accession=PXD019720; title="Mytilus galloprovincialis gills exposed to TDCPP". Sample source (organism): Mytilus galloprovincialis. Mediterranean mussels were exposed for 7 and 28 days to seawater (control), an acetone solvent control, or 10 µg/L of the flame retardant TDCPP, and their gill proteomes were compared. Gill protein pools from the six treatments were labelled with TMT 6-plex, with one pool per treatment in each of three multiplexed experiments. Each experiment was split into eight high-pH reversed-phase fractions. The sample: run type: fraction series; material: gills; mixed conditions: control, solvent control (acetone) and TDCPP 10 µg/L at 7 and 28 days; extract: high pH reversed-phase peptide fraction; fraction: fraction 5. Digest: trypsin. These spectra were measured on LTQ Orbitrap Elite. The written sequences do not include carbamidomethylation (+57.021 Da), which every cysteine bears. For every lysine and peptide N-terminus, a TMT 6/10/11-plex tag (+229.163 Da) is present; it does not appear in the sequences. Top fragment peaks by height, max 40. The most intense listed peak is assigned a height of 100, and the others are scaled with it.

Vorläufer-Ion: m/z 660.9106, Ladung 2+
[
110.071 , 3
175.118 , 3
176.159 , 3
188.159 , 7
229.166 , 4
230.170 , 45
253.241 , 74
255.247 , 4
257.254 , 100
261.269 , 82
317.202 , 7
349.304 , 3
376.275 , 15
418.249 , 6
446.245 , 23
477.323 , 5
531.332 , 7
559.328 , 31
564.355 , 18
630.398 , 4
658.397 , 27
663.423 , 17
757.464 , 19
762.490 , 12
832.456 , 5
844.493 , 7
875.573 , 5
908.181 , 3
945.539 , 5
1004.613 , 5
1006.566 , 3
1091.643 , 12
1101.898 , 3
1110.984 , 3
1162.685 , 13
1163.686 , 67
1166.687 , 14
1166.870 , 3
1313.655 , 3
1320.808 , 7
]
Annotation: cleaved tag = 230.170; b_1 = 317.202; y_1 = 376.275; a_2 = 418.249; b_2 = 446.245; y_2 = 477.323; a_3 = 531.332; b_3 = 559.328; y_3 = 564.355; a_4 = 630.398; b_4 = 658.397; y_4 = 663.423; b_5 = 757.464; y_5 = 762.490; b_6 = 844.493; y_6 = 875.573; b_7 = 945.539; y_7 = 1004.613; parent = 1320.808
Best match: SELVVSTK
Estimated confidence: confident
Formula: C53[13C]8H107N11[15N]2O18; Bond coverage: 7 of 7; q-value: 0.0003; Source protein: Uncharacterized protein (MGAL_10B014376, A0A8B6HNV5); Location: 146-153; Species: Mytilus galloprovincialis; Observed mass: 1319.807 Da; Residues whose order the peaks leave open: none